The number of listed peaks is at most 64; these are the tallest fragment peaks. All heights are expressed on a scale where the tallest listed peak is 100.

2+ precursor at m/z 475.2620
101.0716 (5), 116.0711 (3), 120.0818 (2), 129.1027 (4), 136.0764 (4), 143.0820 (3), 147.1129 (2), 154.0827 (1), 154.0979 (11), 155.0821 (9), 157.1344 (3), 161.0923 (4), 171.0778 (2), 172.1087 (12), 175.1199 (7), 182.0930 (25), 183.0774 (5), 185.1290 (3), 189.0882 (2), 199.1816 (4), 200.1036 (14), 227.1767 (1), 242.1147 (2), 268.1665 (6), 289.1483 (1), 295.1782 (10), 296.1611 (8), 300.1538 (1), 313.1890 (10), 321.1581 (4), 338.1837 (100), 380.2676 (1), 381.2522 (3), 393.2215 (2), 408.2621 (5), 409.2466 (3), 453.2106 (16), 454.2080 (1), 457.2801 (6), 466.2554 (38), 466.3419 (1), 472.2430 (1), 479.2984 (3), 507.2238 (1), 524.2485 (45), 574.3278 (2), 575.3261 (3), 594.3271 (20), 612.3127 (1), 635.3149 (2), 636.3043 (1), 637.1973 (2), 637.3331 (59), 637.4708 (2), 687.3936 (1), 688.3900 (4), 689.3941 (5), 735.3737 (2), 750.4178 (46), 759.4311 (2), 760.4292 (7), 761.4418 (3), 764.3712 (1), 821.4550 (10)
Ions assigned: y1 +R 175.1199 | y2 +Y 338.1837 | y3 +D 453.2106 | y4 +A 524.2485 | y5 +L 637.3331 | y6 +I 750.4178 | y7 +A 821.4550 | b2 +QA 200.1036 | b3 +I 313.1890 | y2-NH3 321.1581 | y4-NH3 507.2238 | b2-H2O 182.0930 | b2-NH3 183.0774 | b3-H2O 295.1782 | b3-NH3 296.1611 | b4-H2O 408.2621 | b4-NH3 409.2466 | b5-H2O 479.2984 | b6-H2O 594.3271 | a1 101.0716 | a2 172.1087 | precursor-H2O++ 466.2554 | int(AI-CO) 157.1344 | int(AI) 185.1290 | int(IL-CO) 199.1816 | int(IL) 227.1767 | immonium Y 136.0764
Assignment: QAILADYR
Chance of being right: 99%
Modified residues: none
Calculated monoisotopic mass: 948.5029 Da
Precursor error: +6.9 ppm
Protein's organism: Nitratidesulfovibrio vulgaris
Order taken from the database: none

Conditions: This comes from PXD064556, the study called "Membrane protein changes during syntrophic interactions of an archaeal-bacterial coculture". Species in the dataset: Nitratidesulfovibrio vulgaris str. Hildenborough and Methanococcus maripaludis S2. Conditions of this sample: material: whole cells; medium: CCMA medium, anaerobic, 37 °C; time: stationary phase. Cleaved with trypsin. MS/MS on Orbitrap Exploris 480, fragmentation by HCD.